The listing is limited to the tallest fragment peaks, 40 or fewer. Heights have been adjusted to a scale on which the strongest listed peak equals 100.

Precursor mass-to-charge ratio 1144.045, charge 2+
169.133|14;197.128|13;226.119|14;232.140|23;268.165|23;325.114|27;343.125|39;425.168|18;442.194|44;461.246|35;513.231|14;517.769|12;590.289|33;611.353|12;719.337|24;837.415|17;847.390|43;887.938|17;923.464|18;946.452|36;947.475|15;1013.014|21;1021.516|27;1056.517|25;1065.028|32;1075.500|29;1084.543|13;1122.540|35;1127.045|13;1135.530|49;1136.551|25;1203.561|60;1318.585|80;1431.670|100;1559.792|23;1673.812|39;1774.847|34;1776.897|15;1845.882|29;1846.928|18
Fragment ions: internal PV-28 = 169.133, internal PV = 197.128, y2 = 232.140, internal PVA = 268.165, b3-18 = 325.114, b3 = 343.125, b4 = 442.194, y4 = 461.246, b5 = 513.231, y5 = 590.289, internal PVATNK = 611.353, y6 = 719.337, y14(2+) = 837.415, y7 = 847.390, y15(2+) = 887.938, y16(2+) = 923.464, y8 = 946.452, y18(2+) = 1021.516, y19-17(2+) = 1056.517, y19(2+) = 1065.028, y9 = 1075.500, p-17(2+) = 1135.530, y10 = 1203.561, y11 = 1318.585, y12 = 1431.670, y14 = 1673.812, y15 = 1774.847, y16 = 1845.882
Best candidate: [Carbamyl]-DSPVATNKLDQEVQEETQGR
How sure: secure
Also possible: -
PTMs: carbamylation on the N-terminus
Formula: C92H151N29O39
Monoisotopic mass: 2286.0724 Da
Intensity explained: 81%
Precursor neutral mass: 2286.075 Da
Residues whose order the peaks leave open: N7-K8, T17-Q18, G19-R20

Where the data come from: The material is from Homo sapiens. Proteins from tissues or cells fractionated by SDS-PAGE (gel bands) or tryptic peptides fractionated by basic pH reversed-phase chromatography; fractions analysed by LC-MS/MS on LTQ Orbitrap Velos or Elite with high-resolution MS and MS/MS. The digest was prepared with trypsin. For these spectra the fragmentation method was HCD.